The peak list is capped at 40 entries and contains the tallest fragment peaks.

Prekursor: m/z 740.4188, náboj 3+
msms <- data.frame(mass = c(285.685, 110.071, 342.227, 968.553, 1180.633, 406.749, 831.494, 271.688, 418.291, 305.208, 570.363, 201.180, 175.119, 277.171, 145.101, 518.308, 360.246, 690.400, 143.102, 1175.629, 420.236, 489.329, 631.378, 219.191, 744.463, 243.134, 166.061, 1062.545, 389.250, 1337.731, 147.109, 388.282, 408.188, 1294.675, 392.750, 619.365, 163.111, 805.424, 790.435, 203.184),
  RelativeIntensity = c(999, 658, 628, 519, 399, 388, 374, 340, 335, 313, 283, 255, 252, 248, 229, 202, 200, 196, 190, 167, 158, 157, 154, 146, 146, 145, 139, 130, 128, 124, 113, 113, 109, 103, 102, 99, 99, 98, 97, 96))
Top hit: (itraq8)-KHLEINPDHSIIETLR - 0.95
Modifications: an iTRAQ 8-plex tag on the N-terminus
Residues the ladder does not order: K1-H2, P7-D8, I12-E13, T14-L15
Explained peaks: y1 +R = 175.119, y3 +TL = 389.250, y5 +IE = 631.378, y6 +I = 744.463, y7 +S = 831.494, y8 +H = 968.553, y10 +PD = 1180.633, y11 +N = 1294.675, b2 +(itraq8)-KH = 570.363, b2++ = 285.685, b3++ +L = 342.227, b4++ +E = 406.749, b2-NH3++ = 277.171, int. LE = 243.134, Imm-H = 110.071

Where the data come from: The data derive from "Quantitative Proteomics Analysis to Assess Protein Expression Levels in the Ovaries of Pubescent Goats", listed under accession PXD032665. The sample material stems from Capra hircus. The proteins underwent trypsin digestion. The data come from Q Exactive HF.